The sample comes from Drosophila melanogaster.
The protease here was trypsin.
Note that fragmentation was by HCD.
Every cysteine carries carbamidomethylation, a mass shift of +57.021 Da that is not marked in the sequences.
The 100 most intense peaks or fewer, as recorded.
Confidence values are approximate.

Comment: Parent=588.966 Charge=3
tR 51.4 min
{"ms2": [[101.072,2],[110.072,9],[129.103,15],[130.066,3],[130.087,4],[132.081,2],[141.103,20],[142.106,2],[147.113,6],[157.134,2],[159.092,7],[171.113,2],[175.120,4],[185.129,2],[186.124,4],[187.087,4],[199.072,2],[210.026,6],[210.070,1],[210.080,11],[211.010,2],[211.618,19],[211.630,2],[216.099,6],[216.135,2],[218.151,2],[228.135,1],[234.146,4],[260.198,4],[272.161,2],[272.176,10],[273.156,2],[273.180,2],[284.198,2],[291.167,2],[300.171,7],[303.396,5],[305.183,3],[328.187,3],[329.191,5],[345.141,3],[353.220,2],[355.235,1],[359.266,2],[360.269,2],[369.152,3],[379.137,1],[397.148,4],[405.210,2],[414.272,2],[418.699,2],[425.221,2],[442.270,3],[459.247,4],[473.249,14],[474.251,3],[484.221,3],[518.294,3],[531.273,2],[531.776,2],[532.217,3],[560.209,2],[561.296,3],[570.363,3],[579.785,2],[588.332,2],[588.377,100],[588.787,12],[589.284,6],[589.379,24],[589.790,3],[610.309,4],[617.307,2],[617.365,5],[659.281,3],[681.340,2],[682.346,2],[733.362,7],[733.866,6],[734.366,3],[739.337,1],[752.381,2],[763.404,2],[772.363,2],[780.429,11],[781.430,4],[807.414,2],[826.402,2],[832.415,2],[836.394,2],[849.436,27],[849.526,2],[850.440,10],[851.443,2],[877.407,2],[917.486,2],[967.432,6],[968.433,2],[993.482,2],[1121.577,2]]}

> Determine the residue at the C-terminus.
Arginine (R).

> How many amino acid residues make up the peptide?
Its length is 16 residues.

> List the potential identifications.
LWSQESGKPAAHPNSR, 0.99

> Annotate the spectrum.
849.44 y8 | 473.25 y4 | 850.44 y8 isotope | 272.18 a2 | 110.07 immonium H | 733.36 y14 2+ | 300.17 b2 | 159.09 immonium W | 733.87 y14 2+ isotope | 610.31 y5 | 175.12 y1 | 474.25 internal-PAAHP | 345.14 internal-SQE | 561.30 y11 2+ | 734.37 y14 2+ 2nd isotope | 425.22 y8 2+ | 681.34 y6 | 826.40 y15 2+ | 752.38 y7 | 273.18 a2 isotope | 273.16 internal-SGK | 617.31 y12-NH3 2+ | 832.42 y8-NH3 | 851.44 y8 2nd isotope | 101.07 immonium Q | 1121.58 y11
Probable second peptide in the scan: DGSHYVINGSK (2+), giving 147.11 y1 | 234.15 y2 | 291.17 y3 | 397.15 b4 | 405.21 y4 | 518.29 y5 | 560.21 b5 | 617.37 y6 | 659.28 b6 | 772.36 b7 | 780.43 y7 | 917.49 y8